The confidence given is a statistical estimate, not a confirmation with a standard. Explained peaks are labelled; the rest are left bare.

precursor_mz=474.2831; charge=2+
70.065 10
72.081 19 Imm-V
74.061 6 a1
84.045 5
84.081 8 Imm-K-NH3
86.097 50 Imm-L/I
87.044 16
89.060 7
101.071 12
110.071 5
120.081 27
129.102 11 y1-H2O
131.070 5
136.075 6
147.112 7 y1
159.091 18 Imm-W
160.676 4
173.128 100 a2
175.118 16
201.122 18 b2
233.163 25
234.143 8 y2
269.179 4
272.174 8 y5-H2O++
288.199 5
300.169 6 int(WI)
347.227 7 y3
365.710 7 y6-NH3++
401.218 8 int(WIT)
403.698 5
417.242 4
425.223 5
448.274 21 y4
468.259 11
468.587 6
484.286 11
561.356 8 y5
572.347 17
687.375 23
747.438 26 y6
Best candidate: TVWITLSK
Match probability: 99%
Mods: none; Precursor mass error: +3.0 ppm; Explained intensity: 59%; Bonds covered: 6 of 7; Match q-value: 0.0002; Protein match: Transcriptional regulator (MarR family) protein (BATR1942_16740, A0ABM5M2I0); Taxon: Bacillus atrophaeus; Measured neutral mass: 946.552 Da

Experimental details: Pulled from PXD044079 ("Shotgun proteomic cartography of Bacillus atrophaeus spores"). Organism: Bacillus atrophaeus ATCC 9372. Proteins were proteolysed with trypsin. The mass spectrometer used for acquisition was Q Exactive HF.